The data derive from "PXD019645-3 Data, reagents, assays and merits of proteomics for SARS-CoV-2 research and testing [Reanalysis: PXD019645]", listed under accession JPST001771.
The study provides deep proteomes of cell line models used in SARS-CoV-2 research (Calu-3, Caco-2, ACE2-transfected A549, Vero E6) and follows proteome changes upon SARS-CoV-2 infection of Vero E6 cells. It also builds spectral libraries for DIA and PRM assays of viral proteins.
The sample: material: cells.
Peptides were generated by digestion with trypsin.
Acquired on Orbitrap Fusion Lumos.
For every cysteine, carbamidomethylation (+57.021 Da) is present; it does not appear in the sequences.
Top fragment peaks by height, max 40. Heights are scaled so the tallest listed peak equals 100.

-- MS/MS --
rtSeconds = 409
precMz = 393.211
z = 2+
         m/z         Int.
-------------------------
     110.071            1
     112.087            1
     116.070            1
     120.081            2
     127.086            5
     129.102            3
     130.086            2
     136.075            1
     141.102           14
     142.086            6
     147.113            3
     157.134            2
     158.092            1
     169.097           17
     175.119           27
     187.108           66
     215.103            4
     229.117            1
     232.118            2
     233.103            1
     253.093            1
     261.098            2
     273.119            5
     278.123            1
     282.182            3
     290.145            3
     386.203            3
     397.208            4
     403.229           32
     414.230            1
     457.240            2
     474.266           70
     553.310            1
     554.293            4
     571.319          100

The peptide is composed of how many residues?
Its length is 7 residues.

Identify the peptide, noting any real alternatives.
1. DVPALDR - 99%

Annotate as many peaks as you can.
571.319 y5, 474.266 y4, 187.108 a2, 403.229 y3, 175.119 y1, 169.097 int PA, 141.102 int PA-CO, 273.119 y2-NH3, 397.208 int PALD, 215.103 b2, 554.293 y5-NH3, 290.145 y2, 282.182 int PAL, 386.203 y3-NH3, 457.240 y4-NH3, 553.310 y5-H2O, 158.092 y1-NH3, 112.087 immonium R-NH3, 229.117 int LD